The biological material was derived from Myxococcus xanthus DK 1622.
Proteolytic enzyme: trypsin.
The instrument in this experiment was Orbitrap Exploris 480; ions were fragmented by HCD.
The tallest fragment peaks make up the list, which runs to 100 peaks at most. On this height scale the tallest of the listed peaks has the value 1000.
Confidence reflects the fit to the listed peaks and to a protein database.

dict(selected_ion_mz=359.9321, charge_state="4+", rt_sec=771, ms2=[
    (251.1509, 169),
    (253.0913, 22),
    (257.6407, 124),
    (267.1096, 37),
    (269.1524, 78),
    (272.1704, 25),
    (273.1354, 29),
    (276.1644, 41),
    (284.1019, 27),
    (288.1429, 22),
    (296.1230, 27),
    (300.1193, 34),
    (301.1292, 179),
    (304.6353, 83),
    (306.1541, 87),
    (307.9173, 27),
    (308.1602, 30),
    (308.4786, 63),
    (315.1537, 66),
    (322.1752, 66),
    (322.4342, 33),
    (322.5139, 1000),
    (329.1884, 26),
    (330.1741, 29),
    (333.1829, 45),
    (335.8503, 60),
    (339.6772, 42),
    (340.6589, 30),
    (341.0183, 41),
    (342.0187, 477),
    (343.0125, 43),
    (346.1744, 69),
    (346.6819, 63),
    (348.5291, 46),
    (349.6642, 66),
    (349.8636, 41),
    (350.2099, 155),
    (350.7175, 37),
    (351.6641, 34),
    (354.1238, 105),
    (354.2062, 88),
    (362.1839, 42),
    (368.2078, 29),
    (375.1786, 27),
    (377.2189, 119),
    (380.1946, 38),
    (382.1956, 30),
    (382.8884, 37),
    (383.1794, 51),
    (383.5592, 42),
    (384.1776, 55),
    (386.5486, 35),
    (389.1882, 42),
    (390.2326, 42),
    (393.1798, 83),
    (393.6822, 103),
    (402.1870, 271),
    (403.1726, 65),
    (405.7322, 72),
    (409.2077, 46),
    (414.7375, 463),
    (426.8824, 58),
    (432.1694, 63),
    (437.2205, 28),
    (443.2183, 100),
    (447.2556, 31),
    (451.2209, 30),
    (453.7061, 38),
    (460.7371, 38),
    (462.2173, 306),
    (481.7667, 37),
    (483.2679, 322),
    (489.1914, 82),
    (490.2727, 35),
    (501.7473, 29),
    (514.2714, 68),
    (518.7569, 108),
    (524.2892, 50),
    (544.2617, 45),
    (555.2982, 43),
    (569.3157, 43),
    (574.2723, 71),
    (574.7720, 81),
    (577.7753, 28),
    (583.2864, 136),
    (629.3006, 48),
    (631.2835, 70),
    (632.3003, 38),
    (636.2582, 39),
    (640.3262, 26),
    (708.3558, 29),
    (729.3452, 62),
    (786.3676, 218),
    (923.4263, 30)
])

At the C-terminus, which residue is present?
Arginine (R)

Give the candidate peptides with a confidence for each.
ASLELHGNATHMR
Confidence: high

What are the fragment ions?
306.1541 is y2; 308.1602 is y5++; 308.4786 is y8+++; 346.1744 is y9+++; 362.1839 is ELH-H2O internal; 380.1946 is ELH internal; 389.1882 is y10+++; 393.6822 is y7++; 426.8824 is y11+++; 443.2183 is y3; 453.7061 is y8-NH3++; 462.2173 is y8++; 518.7569 is y9++; 544.2617 is y4; 574.2723 is y10-H2O++; 574.7720 is y10-NH3++; 583.2864 is y10++; 708.3558 is b7; 729.3452 is y6; 786.3676 is y7; 923.4263 is y8
Looks chimeric with: YHMGFSSDHTTR (4+, m/z 360.41): 276.1644 is y2; 301.1292 is b2; 432.1694 is b3; 489.1914 is b4; 514.2714 is y4; 629.3006 is y5; 636.2582 is b5